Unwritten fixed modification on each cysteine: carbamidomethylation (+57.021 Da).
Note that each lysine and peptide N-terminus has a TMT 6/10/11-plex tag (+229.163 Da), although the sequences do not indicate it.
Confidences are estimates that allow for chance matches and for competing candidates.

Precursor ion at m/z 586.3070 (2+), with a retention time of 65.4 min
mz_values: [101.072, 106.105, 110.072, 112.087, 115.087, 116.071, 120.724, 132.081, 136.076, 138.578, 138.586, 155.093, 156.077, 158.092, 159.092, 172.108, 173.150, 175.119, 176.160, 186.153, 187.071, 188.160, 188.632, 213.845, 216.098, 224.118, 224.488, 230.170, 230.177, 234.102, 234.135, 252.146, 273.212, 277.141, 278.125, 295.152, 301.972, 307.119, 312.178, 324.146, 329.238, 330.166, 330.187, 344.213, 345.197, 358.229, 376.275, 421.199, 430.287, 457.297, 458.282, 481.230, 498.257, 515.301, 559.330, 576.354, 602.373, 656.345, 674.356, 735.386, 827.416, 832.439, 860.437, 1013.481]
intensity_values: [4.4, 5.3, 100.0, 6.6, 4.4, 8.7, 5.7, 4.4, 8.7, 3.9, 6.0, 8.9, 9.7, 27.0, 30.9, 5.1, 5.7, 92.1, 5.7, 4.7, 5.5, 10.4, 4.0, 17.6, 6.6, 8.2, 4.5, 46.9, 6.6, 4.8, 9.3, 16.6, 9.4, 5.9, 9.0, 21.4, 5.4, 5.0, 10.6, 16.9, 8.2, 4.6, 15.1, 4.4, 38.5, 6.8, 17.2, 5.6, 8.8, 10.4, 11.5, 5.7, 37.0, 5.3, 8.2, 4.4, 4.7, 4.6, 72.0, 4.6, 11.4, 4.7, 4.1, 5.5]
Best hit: DLTDWHR
ID confidence: 99%
Modifications: only the fixed ones
Calculated mass: 1170.5985 Da
Precursor mass error: +0.8 ppm
Matched intensity: 64%
Source protein: Ribonucleoside-diphosphate reductase subunit M2 (RnrS, P48592)
Position in protein: 116-122
Protein's organism: Drosophila melanogaster
Neutral mass: 1170.599 Da
Annotated peaks: immonium H at 110.072; immonium R-NH3 at 112.087; y1-NH3 at 158.092; immonium W at 159.092; y1 at 175.119; tag ion at 230.170; y2-NH3 at 295.152; y2 at 312.178; internal WH at 324.146; internal LTD at 330.166; b1 at 345.197; a2 at 430.287; b2 at 458.282; y3-NH3 at 481.230; y3 at 498.257; b3 at 559.330; b4-H2O at 656.345; b4 at 674.356; y6 at 827.416; a5 at 832.439; b5 at 860.437

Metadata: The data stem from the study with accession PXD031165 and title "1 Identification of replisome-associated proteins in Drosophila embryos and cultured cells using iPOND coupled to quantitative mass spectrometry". The analysed material came from Drosophila melanogaster. Protease used: trypsin. Acquired with HCD fragmentation.